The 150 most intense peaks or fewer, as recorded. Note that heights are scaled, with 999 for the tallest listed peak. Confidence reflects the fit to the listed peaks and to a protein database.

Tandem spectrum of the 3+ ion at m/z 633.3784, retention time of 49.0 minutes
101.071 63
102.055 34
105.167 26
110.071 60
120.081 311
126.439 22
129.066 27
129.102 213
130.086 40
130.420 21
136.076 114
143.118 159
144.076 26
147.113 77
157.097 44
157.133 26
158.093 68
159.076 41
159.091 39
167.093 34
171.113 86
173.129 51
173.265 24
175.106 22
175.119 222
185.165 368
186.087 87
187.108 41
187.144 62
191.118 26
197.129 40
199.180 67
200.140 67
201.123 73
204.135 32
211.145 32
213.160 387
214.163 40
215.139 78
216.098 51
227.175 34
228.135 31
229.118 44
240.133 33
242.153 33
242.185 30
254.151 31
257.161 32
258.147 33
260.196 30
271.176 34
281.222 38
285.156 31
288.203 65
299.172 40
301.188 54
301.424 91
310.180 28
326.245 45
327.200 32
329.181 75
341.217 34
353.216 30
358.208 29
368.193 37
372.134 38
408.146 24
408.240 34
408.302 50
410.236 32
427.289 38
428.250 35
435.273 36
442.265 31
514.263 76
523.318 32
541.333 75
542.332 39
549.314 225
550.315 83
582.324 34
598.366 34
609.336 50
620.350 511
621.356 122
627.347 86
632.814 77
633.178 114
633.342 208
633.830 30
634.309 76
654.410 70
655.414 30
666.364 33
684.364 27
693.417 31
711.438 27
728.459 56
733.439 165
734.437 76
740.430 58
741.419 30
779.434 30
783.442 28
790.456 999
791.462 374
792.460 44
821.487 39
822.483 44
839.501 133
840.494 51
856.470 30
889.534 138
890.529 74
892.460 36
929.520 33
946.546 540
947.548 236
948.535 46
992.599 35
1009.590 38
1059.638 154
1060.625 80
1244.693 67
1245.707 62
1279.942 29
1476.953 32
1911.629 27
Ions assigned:
175.12 y1
288.20 y2
435.27 y3
549.31 y4
620.35 y5
733.44 y6
790.46 y7
889.53 y8
946.55 y9
1059.64 y10
1244.69 y12
213.16 b2
326.25 b3
427.29 b4
541.33 b6
654.41 b7
711.44 b8
839.50 b9
1009.59 b11
158.09 y1-NH3
271.18 y2-NH3
929.52 y9-NH3
523.32 b6-H2O
693.42 b8-H2O
821.49 b9-H2O
822.48 b9-NH3
185.17 a2
129.10 int(GV-CO)
143.12 int(GL-CO)
157.10 int(GV)
159.08 int(TG)
171.11 int(GL)
186.09 int(GQ)
187.14 int(IT-CO)
197.13 int(IT-H2O)
199.18 int(LI-CO)
215.14 int(IT)
216.10 int(TGG)
227.18 int(LI)
228.14 int(GGL)
285.16 int(GGLG)
299.17 int(LGQ)
327.20 int(LGVG)
329.18 int(ITGG)
341.22 int(VGLA)
101.07 imm(Q)
120.08 imm(F)
214.16 b2 isotope
542.33 b6 isotope
550.32 y4 isotope
621.36 y5 isotope
655.41 b7 isotope
734.44 y6 isotope
791.46 y7 isotope
792.46 y7 2nd isotope
947.55 y9 isotope
Call: VLITGGLGQLGVGLANFLR
Estimated probability: 0.99
Mods: none | Chemical formula: C87H148N24O23 | Precursor mass error: -0.8 ppm | Matched intensity: 69% | Bonds covered: 16 of 18 | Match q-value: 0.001 | From protein: L-threonine 3-dehydrogenase, mitochondrial (TDH, A0A9L0R4A6) | Location: 58-76 | Organism: Equus caballus | Residues whose order the peaks leave open: V1-L2

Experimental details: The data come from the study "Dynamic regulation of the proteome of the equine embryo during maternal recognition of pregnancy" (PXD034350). The specimen is from Equus caballus. Sample details: material: embryo (conceptus). Proteins were cut into peptides with trypsin. These are HCD spectra acquired on Q Exactive HF.